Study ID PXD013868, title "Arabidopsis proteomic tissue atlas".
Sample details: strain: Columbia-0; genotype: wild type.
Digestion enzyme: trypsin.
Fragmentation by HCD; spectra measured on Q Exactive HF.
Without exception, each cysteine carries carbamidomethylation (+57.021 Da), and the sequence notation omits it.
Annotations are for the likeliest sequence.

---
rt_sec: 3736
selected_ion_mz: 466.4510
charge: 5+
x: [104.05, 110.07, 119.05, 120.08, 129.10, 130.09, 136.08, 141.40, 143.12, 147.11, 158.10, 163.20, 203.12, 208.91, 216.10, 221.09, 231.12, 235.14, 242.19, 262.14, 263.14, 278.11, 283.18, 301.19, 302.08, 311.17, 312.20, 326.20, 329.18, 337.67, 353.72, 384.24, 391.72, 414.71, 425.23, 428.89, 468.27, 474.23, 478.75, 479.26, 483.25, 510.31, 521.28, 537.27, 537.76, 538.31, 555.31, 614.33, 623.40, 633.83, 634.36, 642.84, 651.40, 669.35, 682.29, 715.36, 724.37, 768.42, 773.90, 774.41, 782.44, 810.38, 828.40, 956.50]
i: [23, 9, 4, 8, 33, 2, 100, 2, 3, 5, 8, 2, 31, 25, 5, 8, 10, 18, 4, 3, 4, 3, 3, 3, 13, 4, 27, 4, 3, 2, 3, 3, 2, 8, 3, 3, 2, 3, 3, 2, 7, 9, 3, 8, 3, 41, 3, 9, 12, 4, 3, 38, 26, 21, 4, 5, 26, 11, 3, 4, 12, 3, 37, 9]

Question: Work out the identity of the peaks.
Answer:
- 147.11: y1
- 262.14: y2
- 537.27: y4
- 337.67: y5++
- 828.40: y7
- 414.71: y7++
- 956.50: y8
- 478.75: y8++
- 614.33: y11++
- 642.84: y12++
- 428.89: y12+++
- 724.37: y13++
- 483.25: y13+++
- 773.90: y14++
- 384.24: b3
- 538.31: b5
- 651.40: b6
- 326.20: b6++
- 782.44: b7
- 391.72: b7++
- 129.10: y1-H2O
- 130.09: y1-NH3
- 810.38: y7-H2O
- 633.83: y12-H2O++
- 715.36: y13-H2O++
- 521.28: b5-NH3
- 634.36: b6-NH3
- 510.31: a5
- 623.40: a6
- 203.12: int. MV-CO
- 216.10: int. GGT
- 221.09: int. YG
- 231.12: int. MV
- 235.14: int. VY-CO
- 242.19: int. IK
- 263.14: int. VY
- 278.11: int. YGG
- 283.18: int. KPG
- 329.18: int. GGTI
- 425.23: int. NRPG
- 682.29: int. PGHFQD
- 104.05: immonium M
- 110.07: immonium H
- 120.08: immonium F
- 136.08: immonium Y

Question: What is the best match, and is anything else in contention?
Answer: LNRPGIMVYGGTIKPGHFQDK - 0.99

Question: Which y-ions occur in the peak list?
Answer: y1, y2, y4, y5, y7, y8, y11, y12, y13 and y14.

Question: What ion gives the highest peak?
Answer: m/z 136.08 is immonium Y: the immonium ion of tyrosine.

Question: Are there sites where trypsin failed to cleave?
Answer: No missed sites.